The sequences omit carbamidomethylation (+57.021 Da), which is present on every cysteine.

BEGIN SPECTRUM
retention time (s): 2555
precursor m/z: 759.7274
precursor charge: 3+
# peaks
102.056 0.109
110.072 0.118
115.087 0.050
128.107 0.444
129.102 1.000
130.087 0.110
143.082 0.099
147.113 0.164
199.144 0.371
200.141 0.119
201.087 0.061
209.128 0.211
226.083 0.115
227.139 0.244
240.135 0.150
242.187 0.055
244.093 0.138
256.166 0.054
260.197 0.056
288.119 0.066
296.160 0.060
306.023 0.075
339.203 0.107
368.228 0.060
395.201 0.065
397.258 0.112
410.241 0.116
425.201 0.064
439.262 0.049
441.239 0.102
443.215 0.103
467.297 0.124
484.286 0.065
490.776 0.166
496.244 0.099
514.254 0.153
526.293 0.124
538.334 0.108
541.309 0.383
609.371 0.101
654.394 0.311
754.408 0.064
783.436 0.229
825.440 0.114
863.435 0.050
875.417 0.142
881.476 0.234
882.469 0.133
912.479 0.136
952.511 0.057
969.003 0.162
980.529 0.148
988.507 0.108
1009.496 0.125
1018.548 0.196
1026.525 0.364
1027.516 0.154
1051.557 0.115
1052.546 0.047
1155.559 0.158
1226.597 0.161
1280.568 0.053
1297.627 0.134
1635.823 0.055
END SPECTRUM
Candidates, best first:
- [Acetyl]-LASEAKPAAVAAENEEIGSHIK (confidence 80%)
- something unlisted (confidence 20%)
Assignments:
imm E 102.056
imm H 110.072
int(AA-CO) 115.087
a1 128.107
y1-H2O 129.102
y1-NH3 130.087
int(AA) 143.082
y1 147.113
a2 199.144
int(AK) 200.141
int(EA) 201.087
b2-H2O 209.128
int(EN-H2O) 226.083
b2 227.139
int(PAA) 240.135
y2-H2O 242.187
int(EN) 244.093
y2 260.197
int(ASE) 288.119
b3-H2O 296.160
int(PAAV) 339.203
int(AKPA) 368.228
int(IGSH) 395.201
y3 397.258
int(PAAVA) 410.241
b4-H2O 425.201
b9(2+) 441.239
b4 443.215
y4 484.286
b10(2+) 490.776
b5-H2O 496.244
b5 514.254
b11(2+) 526.293
y5 541.309
y6 654.394
y7 783.436
b9 881.476
y17(2+) 882.469
y8 912.479
b10 980.529
b20(2+) 1009.496
y9 1026.525
y21-H2O(2+) 1052.546
y10 1155.559
y11 1226.597
y12 1297.627
y16 1635.823

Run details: Species of origin: Homo sapiens. Sample conditions: run type: fraction series; material: kidney cortex biopsy, pooled; fraction: gel slice 04. Digestion: trypsin. The data come from Q Exactive HF.